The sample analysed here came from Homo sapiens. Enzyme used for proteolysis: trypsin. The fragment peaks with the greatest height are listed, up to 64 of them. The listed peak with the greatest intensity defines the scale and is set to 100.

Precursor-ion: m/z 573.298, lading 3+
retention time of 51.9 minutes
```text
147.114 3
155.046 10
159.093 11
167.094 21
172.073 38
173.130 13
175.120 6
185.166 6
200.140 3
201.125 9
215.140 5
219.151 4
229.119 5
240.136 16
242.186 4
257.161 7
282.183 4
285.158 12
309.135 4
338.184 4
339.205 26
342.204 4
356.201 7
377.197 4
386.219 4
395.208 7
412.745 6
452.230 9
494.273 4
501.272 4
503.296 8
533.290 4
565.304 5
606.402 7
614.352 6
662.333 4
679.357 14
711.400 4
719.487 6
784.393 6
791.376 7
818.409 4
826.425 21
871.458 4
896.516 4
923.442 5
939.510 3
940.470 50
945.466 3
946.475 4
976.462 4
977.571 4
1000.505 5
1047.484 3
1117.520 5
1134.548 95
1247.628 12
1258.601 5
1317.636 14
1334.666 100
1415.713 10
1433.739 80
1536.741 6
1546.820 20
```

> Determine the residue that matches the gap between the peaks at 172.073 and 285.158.
With a residue mass of 113.084, leucine or isoleucine (L/I) matches the gap of 113.085.

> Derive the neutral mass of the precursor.
It comes to 1716.872 Da, via (m/z − 1.00728) × 3.

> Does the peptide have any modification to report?
Yes, this peptide carries carbamidomethylation on H7.

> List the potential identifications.
GNLVSIH[+57.0215]NFNINYR
Estimated confidence: fairly high
Next best: none close

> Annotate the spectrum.
155.046 [b2-NH3]; 172.073 [b2]; 173.130 [internal-SI-CO]; 175.120 [y1]; 201.125 [internal-SI]; 257.161 [a3]; 285.158 [b3]; 309.135 [internal-H[+57.0215]N]; 338.184 [y2]; 377.197 [internal-SIH[+57.0215]-H2O]; 395.208 [internal-SIH[+57.0215]]; 452.230 [y3]; 494.273 [internal-VSIH[+57.0215]]; 662.333 [y5-NH3]; 679.357 [y5]; 826.425 [y6]; 923.442 [y7-NH3]; 940.470 [y7]; 1117.520 [y8-NH3]; 1134.548 [y8]; 1247.628 [y9]; 1317.636 [y10-NH3]; 1334.666 [y10]; 1433.739 [y11]; 1546.820 [y12]

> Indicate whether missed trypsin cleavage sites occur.
No.